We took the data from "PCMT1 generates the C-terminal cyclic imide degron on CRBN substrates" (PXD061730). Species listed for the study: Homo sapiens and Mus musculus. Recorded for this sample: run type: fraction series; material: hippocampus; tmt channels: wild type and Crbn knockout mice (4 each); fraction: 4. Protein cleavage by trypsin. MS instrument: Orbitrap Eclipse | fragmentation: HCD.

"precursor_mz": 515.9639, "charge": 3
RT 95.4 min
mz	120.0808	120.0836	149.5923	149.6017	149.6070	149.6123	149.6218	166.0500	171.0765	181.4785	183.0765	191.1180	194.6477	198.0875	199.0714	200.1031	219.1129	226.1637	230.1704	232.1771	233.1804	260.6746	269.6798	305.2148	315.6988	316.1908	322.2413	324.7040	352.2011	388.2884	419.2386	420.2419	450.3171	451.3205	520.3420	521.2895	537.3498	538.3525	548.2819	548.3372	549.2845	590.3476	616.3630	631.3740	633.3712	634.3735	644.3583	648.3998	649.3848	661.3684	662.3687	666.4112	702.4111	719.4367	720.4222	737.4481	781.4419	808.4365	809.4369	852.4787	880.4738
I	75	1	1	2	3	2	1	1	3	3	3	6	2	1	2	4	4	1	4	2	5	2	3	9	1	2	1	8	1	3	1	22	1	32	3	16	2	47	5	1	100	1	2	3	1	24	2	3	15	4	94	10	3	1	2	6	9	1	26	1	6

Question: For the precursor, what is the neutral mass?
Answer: M = (m/z − 1.00728) × 3 = 1544.870 Da.

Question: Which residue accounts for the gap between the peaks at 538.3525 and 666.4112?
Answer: They sit 128.0587 apart, and that matches glutamine (Q) (residue mass 128.0586).

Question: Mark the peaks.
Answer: 451.3205 -> y1 | 226.1637 -> y1(2+) | 538.3525 -> y2 | 269.6798 -> y2(2+) | 666.4112 -> y3 | 737.4481 -> y4 | 420.2419 -> b1 | 549.2845 -> b2 | 662.3687 -> b3 | 809.4369 -> b4 | 880.4738 -> b5 | 520.3420 -> y2-H2O | 260.6746 -> y2-H2O(2+) | 648.3998 -> y3-H2O | 649.3848 -> y3-NH3 | 324.7040 -> y3-H2O(2+) | 719.4367 -> y4-H2O | 720.4222 -> y4-NH3 | 644.3583 -> b3-H2O | 521.2895 -> a2 | 634.3735 -> a3 | 781.4419 -> a4 | 852.4787 -> a5 | 191.1180 -> FA-CO internal | 200.1031 -> AQ internal | 219.1129 -> FA internal | 120.0808 -> imm(F) | 305.2148 -> tag ion

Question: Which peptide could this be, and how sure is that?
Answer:
1. (tmtpro)-DEIFAQSK(tmtpro)	secure

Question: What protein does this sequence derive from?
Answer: Myosin-10 (MYH10, P35580, Homo sapiens), residues 1669 to 1676 (not unique: other genes encoding it, 1).

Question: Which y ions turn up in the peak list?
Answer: y1, y2, y3 and y4.

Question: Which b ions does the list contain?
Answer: b1, b2, b3, b4 and b5.

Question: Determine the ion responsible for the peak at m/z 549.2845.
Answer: m/z: 549.2845 | Ion: b2 | Description: the first 2 residues (DE), charge 1+